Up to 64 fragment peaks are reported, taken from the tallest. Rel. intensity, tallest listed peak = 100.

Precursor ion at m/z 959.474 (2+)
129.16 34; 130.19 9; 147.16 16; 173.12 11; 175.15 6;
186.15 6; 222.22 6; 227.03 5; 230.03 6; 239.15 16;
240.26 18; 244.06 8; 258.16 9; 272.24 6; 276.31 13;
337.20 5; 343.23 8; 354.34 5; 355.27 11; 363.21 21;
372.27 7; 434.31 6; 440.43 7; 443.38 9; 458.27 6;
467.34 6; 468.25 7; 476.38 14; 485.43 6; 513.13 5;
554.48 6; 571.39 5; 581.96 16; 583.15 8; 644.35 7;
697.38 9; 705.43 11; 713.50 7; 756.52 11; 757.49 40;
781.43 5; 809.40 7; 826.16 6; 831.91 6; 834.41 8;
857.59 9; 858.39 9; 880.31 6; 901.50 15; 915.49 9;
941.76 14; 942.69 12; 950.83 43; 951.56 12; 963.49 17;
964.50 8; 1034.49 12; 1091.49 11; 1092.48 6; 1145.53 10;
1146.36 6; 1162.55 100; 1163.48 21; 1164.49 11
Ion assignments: {"y1 +K": 147.16, "y2 +E": 276.31, "y3 +S": 363.21, "y4 +L": 476.38, "y6 +ND": 705.43, "y7 +E": 834.41, "y8 +E": 963.49, "y9 +K": 1091.49, "b3 +QKD": 372.27, "b4 +L": 485.43, "y1-18": 129.16, "y2-18": 258.16, "y4-18": 458.27, "b2-18": 239.15, "b2-17": 240.26, "b3-18": 354.34, "b3-17": 355.27, "b4-18": 467.34, "b4-17": 468.25, "b6-17": 697.38, "b7-18": 809.40, "a5": 571.39, "prec-18^2": 950.83, "y8 iso1": 964.50, "y9 iso1": 1092.48}
Peptide matches:
* QKDLNDLKEENDLSEK (confidence 99%)
Modified residues: none; Chemical formula: C79H132N22O33; Calculated monoisotopic mass: 1916.9327 Da; Matched intensity: 41%; Bonds covered: 10 of 15; Neutral mass: 1916.933 Da; Residues the ladder does not order: Q1-D3, N5-L7, N11-D12

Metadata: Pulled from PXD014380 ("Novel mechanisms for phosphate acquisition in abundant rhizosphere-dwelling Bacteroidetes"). The analysed material came from Flavobacterium sp. 316. The sample: strain: DSM2064 (UW101); treatment: phosphate deplete; dose: 50 µM KH2PO4; medium: Minimal A medium with glucose. The protease here was trypsin. Acquired on Orbitrap Fusion ETD. Fragment m/z values are accurate only to about 0.5.